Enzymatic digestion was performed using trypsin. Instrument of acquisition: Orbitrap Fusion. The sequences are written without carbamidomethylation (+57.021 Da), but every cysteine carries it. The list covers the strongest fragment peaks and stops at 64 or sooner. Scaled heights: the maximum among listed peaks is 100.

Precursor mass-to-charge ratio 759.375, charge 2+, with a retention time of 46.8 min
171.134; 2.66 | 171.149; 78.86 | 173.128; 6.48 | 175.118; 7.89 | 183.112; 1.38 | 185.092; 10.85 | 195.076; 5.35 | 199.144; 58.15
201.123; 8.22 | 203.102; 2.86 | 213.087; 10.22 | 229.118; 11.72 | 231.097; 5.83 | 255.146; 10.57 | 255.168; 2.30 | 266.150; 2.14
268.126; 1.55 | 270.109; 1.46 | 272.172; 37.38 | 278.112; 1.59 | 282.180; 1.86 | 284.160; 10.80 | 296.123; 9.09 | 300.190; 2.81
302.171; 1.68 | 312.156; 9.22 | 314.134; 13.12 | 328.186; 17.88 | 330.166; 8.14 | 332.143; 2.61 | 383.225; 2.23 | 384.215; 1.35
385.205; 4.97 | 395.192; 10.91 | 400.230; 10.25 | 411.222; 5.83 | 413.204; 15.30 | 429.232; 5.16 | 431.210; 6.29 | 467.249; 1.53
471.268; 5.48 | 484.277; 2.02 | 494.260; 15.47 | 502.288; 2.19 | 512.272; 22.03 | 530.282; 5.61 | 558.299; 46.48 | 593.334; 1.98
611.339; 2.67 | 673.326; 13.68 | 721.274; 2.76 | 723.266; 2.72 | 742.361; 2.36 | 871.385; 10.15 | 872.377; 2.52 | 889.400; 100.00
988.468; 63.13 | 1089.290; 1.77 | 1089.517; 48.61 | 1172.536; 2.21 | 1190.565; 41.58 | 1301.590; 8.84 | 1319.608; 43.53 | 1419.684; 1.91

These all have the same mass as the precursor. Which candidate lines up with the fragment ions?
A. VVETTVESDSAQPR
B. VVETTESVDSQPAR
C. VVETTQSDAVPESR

(A)

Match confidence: 0.99
Ion assignments: y8 889.400 | a2 171.149 | y9 988.468 | b2 199.144 | y10 1089.517 | y5 558.299 | y12 1319.608 | y11 1190.565 | y2 272.172 | b5-H2O 512.272 | b3 328.186 | y6 673.326 | internal-ETT-H2O 314.134 | internal-VE 229.118 | internal-TT-H2O 185.092 | internal-TTV-H2O 284.160 | y2-NH3 255.146 | y3 400.230 | internal-ET-H2O 213.087 | y8-H2O 871.385 | internal-VET-H2O 312.156 | y12-H2O 1301.590 | internal-TV 201.123 | internal-VET 330.166 | y1 175.118 | internal-TV-CO 173.128 | internal-VETT 431.210 | internal-ET 231.097 | b4-H2O 411.222 | b5 530.282 | y4 471.268 | b4 429.232 | internal-TT 203.102 | a3 300.190 | b6-H2O 611.339 | internal-ETT 332.143 | y8-NH3 872.377 | a5 502.288 | internal-TTV 302.171 | internal-TV-H2O 183.112